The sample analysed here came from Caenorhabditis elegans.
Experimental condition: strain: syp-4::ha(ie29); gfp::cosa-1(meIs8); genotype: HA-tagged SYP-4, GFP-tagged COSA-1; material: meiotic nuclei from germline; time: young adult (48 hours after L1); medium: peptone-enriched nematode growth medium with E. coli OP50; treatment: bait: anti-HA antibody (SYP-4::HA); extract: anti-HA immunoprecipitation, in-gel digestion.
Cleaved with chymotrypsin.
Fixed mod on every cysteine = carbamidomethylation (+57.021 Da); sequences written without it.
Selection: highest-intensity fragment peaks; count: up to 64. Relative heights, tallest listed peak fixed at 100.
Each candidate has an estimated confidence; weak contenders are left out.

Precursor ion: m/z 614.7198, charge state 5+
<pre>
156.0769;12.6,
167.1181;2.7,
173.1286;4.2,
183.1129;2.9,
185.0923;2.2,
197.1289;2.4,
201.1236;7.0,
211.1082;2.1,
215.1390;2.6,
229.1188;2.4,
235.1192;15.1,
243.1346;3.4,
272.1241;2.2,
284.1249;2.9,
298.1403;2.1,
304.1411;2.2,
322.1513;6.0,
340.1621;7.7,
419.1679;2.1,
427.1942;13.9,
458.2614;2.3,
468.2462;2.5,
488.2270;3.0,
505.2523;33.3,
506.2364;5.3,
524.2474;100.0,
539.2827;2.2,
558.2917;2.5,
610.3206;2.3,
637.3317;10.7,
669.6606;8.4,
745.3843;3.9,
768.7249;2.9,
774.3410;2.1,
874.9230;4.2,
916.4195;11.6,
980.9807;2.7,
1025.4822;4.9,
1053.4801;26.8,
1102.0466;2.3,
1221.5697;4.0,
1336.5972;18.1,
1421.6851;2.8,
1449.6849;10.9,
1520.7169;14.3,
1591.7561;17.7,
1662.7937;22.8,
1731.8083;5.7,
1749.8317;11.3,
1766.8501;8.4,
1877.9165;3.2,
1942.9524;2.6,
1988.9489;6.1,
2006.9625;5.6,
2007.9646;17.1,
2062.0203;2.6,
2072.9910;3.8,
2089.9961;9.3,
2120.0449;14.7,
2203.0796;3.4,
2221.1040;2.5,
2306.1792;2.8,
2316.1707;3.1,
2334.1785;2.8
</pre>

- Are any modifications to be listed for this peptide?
  No modification to report.

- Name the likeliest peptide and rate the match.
  KAEGCEVAAHPADIAAASKEIITVLPSSPH (0.99)

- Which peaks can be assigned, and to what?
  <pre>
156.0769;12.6 y1+,
167.1181;2.7 ?,
173.1286;4.2 TV-CO internal,
183.1129;2.9 b2-NH3+,
185.0923;2.2 b4-NH3++,
197.1289;2.4 IT-H2O internal,
201.1236;7.0 TV internal,
211.1082;2.1 EV-H2O internal,
215.1390;2.6 IT internal,
229.1188;2.4 EV internal,
235.1192;15.1 y2-H2O+,
243.1346;3.4 EI internal,
272.1241;2.2 PSS internal,
284.1249;2.9 PAD internal,
298.1403;2.1 ?,
304.1411;2.2 ?,
322.1513;6.0 y3-H2O+,
340.1621;7.7 y3+,
419.1679;2.1 ?,
427.1942;13.9 y4+,
458.2614;2.3 SKEI internal,
468.2462;2.5 PADIA internal,
488.2270;3.0 ?,
505.2523;33.3 ?,
506.2364;5.3 y5-H2O+,
524.2474;100.0 y5+,
539.2827;2.2 PADIAA internal,
558.2917;2.5 ?,
610.3206;2.3 ?,
637.3317;10.7 y6+,
669.6606;8.4 b20+++,
745.3843;3.9 ?,
768.7249;2.9 ?,
774.3410;2.1 b7+,
874.9230;4.2 ?,
916.4195;11.6 b9+,
980.9807;2.7 ?,
1025.4822;4.9 a10+,
1053.4801;26.8 b10+,
1102.0466;2.3 ?,
1221.5697;4.0 b12+,
1336.5972;18.1 b13+,
1421.6851;2.8 a14+,
1449.6849;10.9 b14+,
1520.7169;14.3 b15+,
1591.7561;17.7 b16+,
1662.7937;22.8 b17+,
1731.8083;5.7 b18-H2O+,
1749.8317;11.3 b18+,
1766.8501;8.4 ?,
1877.9165;3.2 b19+,
1942.9524;2.6 ?,
1988.9489;6.1 b20-H2O+,
2006.9625;5.6 b20+,
2007.9646;17.1 ?,
2062.0203;2.6 ?,
2072.9910;3.8 ?,
2089.9961;9.3 ?,
2120.0449;14.7 b21+,
2203.0796;3.4 ?,
2221.1040;2.5 ?,
2306.1792;2.8 a23+,
2316.1707;3.1 b23-H2O+,
2334.1785;2.8 b23+
</pre>

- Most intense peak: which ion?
  m/z 524.2474 is due to y5+, that is, the last 5 residues (PSSPH), charge 1+.

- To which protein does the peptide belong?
  Probable 3-hydroxyisobutyrate dehydrogenase, mitochondrial (B0250.5, Q9XTI0), residues 41 to 70.

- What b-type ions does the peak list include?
  b7, b9, b10, b12, b13, b14, b15, b16, b17, b18, b19, b20, b21 and b23.